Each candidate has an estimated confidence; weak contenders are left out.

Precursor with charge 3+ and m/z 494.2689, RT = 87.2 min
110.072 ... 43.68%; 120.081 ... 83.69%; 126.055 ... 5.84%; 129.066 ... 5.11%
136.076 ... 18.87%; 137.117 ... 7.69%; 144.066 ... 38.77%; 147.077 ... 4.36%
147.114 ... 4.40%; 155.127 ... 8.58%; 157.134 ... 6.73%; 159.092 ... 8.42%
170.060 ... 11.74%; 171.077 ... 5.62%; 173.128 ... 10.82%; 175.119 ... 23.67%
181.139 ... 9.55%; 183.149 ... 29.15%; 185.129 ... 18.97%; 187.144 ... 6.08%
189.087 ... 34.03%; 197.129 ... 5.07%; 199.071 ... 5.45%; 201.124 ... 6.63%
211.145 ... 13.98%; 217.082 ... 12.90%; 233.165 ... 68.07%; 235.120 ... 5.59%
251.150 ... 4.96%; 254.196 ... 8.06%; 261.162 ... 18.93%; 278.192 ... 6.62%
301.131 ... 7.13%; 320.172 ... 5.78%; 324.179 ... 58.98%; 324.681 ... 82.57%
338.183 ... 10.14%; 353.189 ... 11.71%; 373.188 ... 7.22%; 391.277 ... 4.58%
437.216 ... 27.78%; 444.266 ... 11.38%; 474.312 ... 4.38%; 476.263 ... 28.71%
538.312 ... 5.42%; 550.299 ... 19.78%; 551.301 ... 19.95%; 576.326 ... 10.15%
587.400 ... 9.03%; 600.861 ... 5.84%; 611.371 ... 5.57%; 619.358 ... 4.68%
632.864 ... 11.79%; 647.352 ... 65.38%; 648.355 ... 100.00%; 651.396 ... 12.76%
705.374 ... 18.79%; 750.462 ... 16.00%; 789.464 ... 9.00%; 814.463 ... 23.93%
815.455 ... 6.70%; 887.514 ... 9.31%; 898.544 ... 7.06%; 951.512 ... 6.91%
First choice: DTLSIHYLM(+15.99)LPR(+6.02)
Est. probability: 98%
Modifications: oxidation on M9 and a heavy SILAC label on R12
Molecular formula: C60[13C]6H107N17O19S
Precursor mass error: -0.2 ppm
Explained intensity: 25%
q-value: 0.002
Source protein: Isoleucine--tRNA ligase, cytoplasmic (IARS1, P41252)
Location: 797-808
Species: Homo sapiens
Measured neutral mass: 1479.785 Da
Ions assigned:
y1 +R(+6.02): 181.139
y2 +P: 278.192
y3 +L: 391.277
y4 +M(+15.99): 538.312
y5 +L: 651.396
y6 +Y: 814.463
y7 +H: 951.512
y7^2+: 476.263
y9^2+ +SI: 576.326
y10^2+ +L: 632.864
b2 +DT: 217.082
y4-CH4SO: 474.312
y5-CH4SO: 587.400
y6-CH4SO: 750.462
y7-CH4SO^2+: 444.266
y10-CH4SO^2+: 600.861
b2-H2O: 199.071
a2: 189.087
SIH-H2O internal: 320.172
SIH internal: 338.183
immonium H: 110.072
immonium Y: 136.076

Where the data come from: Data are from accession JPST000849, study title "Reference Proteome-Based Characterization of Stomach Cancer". Taxonomy: Homo sapiens. The sample: strain: SNU-1; material: cells; health: stomach cancer; fraction: fraction 7. Enzyme used for proteolysis: trypsin. The instrument in this experiment was Q Exactive; ions were fragmented by HCD.